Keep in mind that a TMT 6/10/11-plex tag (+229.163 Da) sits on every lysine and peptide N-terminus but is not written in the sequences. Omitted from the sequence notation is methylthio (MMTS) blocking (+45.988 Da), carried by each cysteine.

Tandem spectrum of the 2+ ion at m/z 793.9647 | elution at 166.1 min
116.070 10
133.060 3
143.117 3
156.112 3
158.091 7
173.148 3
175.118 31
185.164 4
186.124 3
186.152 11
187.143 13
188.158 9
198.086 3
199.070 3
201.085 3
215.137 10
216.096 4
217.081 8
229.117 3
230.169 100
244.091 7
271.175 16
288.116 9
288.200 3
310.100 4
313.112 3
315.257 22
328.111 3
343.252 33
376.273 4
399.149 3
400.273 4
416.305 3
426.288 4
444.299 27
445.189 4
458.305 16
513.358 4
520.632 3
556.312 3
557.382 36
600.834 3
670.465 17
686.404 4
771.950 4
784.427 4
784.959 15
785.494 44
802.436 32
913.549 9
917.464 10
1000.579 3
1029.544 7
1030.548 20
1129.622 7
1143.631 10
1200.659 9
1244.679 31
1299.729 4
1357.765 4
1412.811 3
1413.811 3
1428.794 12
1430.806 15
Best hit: LTILDQSEAVIR (0.99)
Chemical formula: C67[13C]4H124N17[15N]O22 | Calculated mass: 1585.9242 Da | Error: -5.9 ppm | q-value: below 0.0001 | From protein: TNF receptor-associated factor 6 (Traf6, B5DF45) | Position in protein: 440-451 | Protein's organism: Rattus norvegicus
Peak labels:
158.09,y1-NH3
175.12,y1
187.14,int TI-CO
198.09,int QS-H2O
199.07,int SE-H2O
201.09,int EA
215.14,int TI
216.10,int QS
217.08,int SE
229.12,int LD
230.17,cleaved tag
244.09,int DQ
271.18,y2-NH3
288.12,int SEA
288.20,y2
315.26,a1
343.25,b1
416.31,a2
426.29,b2-H2O
444.30,b2
458.31,y4
557.38,b3
670.47,b4
784.43,y7-H2O
784.96,precursor-H2O++
785.49,b5
802.44,y7
913.55,b6
917.46,y8
1000.58,b7
1030.55,y9
1129.62,b8
1143.63,y10
1200.66,b9
1244.68,y11
1299.73,b10
1412.81,b11
1413.81,b11 isotope

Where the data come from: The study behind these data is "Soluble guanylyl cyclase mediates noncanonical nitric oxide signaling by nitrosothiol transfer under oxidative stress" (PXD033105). Species listed for the study: Mus musculus and Rattus norvegicus. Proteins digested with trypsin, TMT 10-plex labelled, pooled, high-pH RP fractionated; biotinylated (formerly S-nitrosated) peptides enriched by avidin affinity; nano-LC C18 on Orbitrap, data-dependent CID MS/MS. The proteins had been digested by trypsin. Recorded on Q Exactive HF.